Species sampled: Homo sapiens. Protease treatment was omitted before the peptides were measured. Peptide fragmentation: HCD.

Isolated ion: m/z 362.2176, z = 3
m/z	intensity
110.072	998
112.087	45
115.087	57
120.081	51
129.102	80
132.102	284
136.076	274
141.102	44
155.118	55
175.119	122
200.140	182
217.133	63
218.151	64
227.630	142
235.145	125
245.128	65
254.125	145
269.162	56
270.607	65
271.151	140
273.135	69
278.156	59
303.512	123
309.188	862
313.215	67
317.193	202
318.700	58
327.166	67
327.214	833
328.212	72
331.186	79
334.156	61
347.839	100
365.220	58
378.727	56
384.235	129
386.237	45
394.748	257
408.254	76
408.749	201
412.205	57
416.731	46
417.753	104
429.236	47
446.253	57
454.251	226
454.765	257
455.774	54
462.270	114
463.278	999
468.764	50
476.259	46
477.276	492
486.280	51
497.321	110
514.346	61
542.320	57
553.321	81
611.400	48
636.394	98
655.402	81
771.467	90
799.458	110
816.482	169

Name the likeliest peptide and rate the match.
NRLIRYHL
Posterior probability: 99%
Other contenders: none

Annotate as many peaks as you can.
imm(H) 110.072, b5^2 327.214, b7^2 477.276, y1 132.102, imm(Y) 136.076, b6^2 408.749, b6 816.482, b2-NH3 254.125, b2 271.151, b3 384.235, b4 497.321, b6-NH3 799.458, b5-NH3 636.394, b5-NH3^2 318.700, y2 269.162, b7-NH3^2 468.764, imm(R-NH3) 112.087

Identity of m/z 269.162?
You are looking at y2 at m/z 269.162, which corresponds to the last 2 residues (HL), charge 1+.

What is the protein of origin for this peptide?
Choline transporter-like protein 1 (SLC44A1, Q8WWI5), residues 433 to 440.